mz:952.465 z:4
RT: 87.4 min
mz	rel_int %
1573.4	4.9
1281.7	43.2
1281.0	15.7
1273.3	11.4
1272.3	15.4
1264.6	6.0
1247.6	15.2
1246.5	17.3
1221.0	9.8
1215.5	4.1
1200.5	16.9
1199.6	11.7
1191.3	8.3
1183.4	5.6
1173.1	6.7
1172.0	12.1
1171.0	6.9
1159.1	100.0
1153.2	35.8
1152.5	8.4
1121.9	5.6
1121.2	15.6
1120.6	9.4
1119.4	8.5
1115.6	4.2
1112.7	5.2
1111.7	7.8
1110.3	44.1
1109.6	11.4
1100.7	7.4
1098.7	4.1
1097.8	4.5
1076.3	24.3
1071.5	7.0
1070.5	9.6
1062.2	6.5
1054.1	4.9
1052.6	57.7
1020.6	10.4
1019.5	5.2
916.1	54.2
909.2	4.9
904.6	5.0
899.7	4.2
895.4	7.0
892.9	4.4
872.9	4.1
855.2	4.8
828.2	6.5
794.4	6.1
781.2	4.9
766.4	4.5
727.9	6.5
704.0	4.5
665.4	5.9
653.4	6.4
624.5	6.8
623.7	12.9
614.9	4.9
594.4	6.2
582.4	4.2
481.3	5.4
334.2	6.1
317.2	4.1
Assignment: VVKPATMSNNAETQVNQNITVTGYPGDKPVATM(ox)WE [highly likely, 90%]
PTMs: oxidation on M33 | Formula: C164H260N44O56S2 | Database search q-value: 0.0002
Annotation: [(334.2, "y2"), (481.3, "y3"), (582.4, "y4"), (623.7, "y11++"), (653.4, "y5"), (1020.6, "b19++"), (1052.6, "b30+++"), (1076.3, "b31+++"), (1109.6, "b32+++"), (1111.7, "b21-H2O++"), (1119.4, "y20++"), (1120.6, "b21++"), (1159.1, "b33+++"), (1171.0, "b22++"), (1199.6, "b23++"), (1221.0, "b34+++"), (1246.5, "y11"), (1247.6, "y11 M+1"), (1272.3, "b24-H2O++"), (1281.0, "b24++")]

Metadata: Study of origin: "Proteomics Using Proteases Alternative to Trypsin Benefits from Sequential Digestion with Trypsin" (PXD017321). The analysed material came from Schizosaccharomyces pombe OY26. Sample conditions: strain: oy26; material: whole cell lysate; extract: in-gel digest with GluC. The proteins had been digested by Glu-C. Instrument = LTQ Orbitrap Elite; fragmentation = CID. Low-resolution MS/MS; allow 0.5 m/z on fragment masses.